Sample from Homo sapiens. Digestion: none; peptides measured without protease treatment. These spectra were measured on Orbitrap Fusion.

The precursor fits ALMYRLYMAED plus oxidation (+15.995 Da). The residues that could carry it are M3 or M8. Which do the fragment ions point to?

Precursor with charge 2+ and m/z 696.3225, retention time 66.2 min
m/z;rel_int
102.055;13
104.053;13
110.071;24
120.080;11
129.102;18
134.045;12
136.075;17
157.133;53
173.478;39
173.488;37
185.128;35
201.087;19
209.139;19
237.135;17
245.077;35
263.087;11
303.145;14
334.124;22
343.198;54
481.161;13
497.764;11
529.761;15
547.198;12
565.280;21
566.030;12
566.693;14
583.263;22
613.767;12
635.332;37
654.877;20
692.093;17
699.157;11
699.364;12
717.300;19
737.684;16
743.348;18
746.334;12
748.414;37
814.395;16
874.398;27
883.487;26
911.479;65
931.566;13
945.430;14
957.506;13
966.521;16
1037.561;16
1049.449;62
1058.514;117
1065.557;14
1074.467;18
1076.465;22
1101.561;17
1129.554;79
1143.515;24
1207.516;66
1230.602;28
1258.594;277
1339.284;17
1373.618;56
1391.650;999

With the modification on M8 there is a fit to b5 at 635.332, b6 at 748.414 and b7 at 911.479; with it on M3 there is not. M8 bears the modification, and the peptide is ALMYRLYM[Oxidation]AED.

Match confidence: 99%
Fragment annotation: [(102.055, "imm(E)"), (104.053, "imm(M)"), (134.045, "y1"), (136.075, "imm(Y)"), (157.133, "a2"), (185.128, "b2"), (245.077, "y2-H2O"), (263.087, "y2"), (334.124, "y3"), (481.161, "y4"), (529.761, "b8++"), (565.280, "b9++"), (635.332, "b5"), (748.414, "b6"), (883.487, "a7"), (911.479, "b7"), (1058.514, "b8"), (1065.557, "b9-CH4SO"), (1076.465, "y8"), (1101.561, "a9"), (1129.554, "b9"), (1143.515, "y9-CH4SO"), (1207.516, "y9"), (1230.602, "a10"), (1258.594, "b10")]